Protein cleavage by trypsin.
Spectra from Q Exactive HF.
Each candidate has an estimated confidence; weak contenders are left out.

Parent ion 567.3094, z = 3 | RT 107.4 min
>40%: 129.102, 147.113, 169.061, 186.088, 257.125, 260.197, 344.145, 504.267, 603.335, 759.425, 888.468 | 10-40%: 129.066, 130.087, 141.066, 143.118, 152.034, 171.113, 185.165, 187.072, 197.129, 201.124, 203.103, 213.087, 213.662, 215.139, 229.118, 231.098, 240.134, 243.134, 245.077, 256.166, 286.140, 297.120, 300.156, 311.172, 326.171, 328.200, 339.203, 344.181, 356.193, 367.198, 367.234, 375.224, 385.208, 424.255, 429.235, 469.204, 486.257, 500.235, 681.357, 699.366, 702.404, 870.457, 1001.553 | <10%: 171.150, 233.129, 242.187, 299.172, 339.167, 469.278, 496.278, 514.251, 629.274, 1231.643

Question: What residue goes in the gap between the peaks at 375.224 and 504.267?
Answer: Measured gap 129.043 versus residue mass 129.043: a match to glutamate (E).

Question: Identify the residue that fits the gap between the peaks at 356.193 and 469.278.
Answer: The gap is 113.085, which matches leucine or isoleucine (L/I), residue mass 113.084.

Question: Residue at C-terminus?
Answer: Lysine, i.e. K.

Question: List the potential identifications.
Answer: GQAVITEIEGVVEDIK
Match confidence: very strong

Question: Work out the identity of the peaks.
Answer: y(1)-18 (129.10); y(1)-17 (130.09); internal AV-28 (143.12); y(1) (147.11); b(2)-17 (169.06); internal AV (171.11); b(2) (186.09); internal EG (187.07); internal IT-18 (197.13); internal VE-28 (201.12); internal TE-28 (203.10); internal TE-18 (213.09); internal IT (215.14); internal VE (229.12); internal TE (231.10); y(2)-18 (242.19); internal EI (243.13); internal ED (245.08); internal GVV (256.17); b(3) (257.13); y(2) (260.20); internal EGV (286.14); internal QAV (299.17); internal IEG (300.16); internal ITE-18 (326.17); a(4) (328.20); b(4)-17 (339.17); internal VED (344.15); internal ITE (344.18); b(4) (356.19); y(3) (375.22); internal EGVV (385.21); b(5) (469.28); y(4)-18 (486.26); y(4) (504.27); y(5) (603.34); b(7)-18 (681.36); b(7) (699.37); y(6) (702.40); y(7) (759.43); y(8)-18 (870.46); y(8) (888.47); y(9) (1001.55); y(11) (1231.64)

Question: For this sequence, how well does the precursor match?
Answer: The deviation from the calculated m/z of 567.3086 is +1.4 ppm.

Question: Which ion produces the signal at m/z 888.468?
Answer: That's y(8) at m/z 888.468, in other words the last 8 residues (EGVVEDIK), charge 1+.